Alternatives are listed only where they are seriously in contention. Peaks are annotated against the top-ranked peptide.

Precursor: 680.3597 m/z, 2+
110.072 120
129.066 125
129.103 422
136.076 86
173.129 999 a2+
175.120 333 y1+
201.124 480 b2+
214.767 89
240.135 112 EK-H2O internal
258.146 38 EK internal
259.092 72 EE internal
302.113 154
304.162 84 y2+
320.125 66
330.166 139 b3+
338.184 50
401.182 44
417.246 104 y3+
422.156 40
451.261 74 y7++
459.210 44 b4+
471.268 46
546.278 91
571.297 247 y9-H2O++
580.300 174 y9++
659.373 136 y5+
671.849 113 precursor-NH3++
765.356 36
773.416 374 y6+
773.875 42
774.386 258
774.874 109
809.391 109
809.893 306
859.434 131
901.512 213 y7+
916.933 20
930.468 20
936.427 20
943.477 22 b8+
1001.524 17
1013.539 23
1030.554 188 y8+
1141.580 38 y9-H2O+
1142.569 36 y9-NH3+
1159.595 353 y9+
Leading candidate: TVEEKNLEIER (0.99)
PTMs: none
Elemental formula: C57H98N16O22
Monoisotopic mass: 1358.7042 Da
Mass error: +0.5 ppm
Share of listed intensity explained: 64%
From protein: Kinesin-like protein KIF22 (Kif22, Q3V300)
Taxon: Mus musculus
Precursor neutral mass: 1358.705 Da
Residues the ladder does not order: T1-V2, L7-E8

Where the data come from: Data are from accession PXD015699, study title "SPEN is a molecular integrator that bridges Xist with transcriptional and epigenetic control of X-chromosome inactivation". Sample from Mus musculus. The proteins underwent trypsin digestion. Spectra were recorded on Q Exactive HF-X using HCD fragmentation.